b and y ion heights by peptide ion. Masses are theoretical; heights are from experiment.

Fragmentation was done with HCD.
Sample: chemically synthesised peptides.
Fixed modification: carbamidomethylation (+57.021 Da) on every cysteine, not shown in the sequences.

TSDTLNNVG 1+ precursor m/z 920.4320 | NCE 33
189.087 31 b2
304.114 76 b3
403.194 9 y4
405.162 100 b4
518.246 46 b5
632.289 34 b6
746.332 44 b7
845.400 38 b8

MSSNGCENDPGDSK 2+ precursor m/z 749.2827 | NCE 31
147.113 3 y1
219.080 10 b2
234.145 18 y2
306.112 2 b3
349.172 4 y3
406.193 6 y4
420.155 2 b4
477.176 4 b5
503.246 100 y5
511.198 2 y9(2+)
596.730 2 y11(2+)
618.273 8 y6
640.246 2 y12(2+)
683.762 2 y13(2+)
732.316 11 y7
861.358 14 y8
995.319 6 b9
1021.389 9 y9
1078.411 19 y10
1192.453 6 y11
1279.486 6 y12
1366.518 3 y13

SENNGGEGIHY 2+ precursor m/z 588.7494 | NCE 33
182.081 4 y1
217.082 56 b2
319.140 100 y2
331.125 8 b3
423.691 2 y8(2+)
432.224 6 y3
445.168 3 b4
480.712 2 y9(2+)
489.246 35 y4
502.189 2 b5
618.288 11 y5
675.310 24 y6
732.331 52 y7
745.275 2 b8
846.374 22 y8
960.417 34 y9

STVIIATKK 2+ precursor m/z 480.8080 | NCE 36
147.113 36 y1
189.087 47 b2
275.208 32 y2
288.155 22 b3
337.234 3 y6(2+)
376.255 42 y3
386.768 7 y7(2+)
401.239 10 b4
447.293 59 y4
560.377 98 y5
673.461 100 y6
772.529 54 y7

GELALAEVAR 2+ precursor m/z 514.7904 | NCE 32
175.119 19 y1
187.071 51 b2
246.156 7 y2
300.155 57 b3
329.698 4 y6(2+)
345.224 15 y3
371.193 24 b4
421.758 1 y8(2+)
474.267 32 y4
484.277 4 b5
545.304 99 y5
555.314 2 b6
658.388 100 y6
729.425 88 y7
842.509 25 y8

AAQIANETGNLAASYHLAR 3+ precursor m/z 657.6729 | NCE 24
136.074 1 imm(Y)
143.081 11 b2
175.119 3 y1
246.156 3 y2
271.140 56 b3
359.240 3 y3
373.701 1 y6(2+)
384.224 19 b4
409.219 3 y7(2+)
444.738 3 y8(2+)
455.261 11 b5
496.299 6 y4
501.280 2 y9(2+)
558.301 2 y10(2+)
569.304 2 b6
586.812 13 y11(2+)
637.336 32 y12(2+)
659.362 4 y5
698.347 3 b7
701.857 16 y13(2+)
746.394 11 y6
758.879 49 y14(2+)
794.397 100 y15(2+)
817.432 15 y7
850.939 49 y16(2+)
856.416 1 b9
888.469 17 y8
914.969 6 y17(2+)
970.459 1 b10
1001.553 4 y9
1115.596 2 y10
1172.617 4 y11
1273.665 4 y12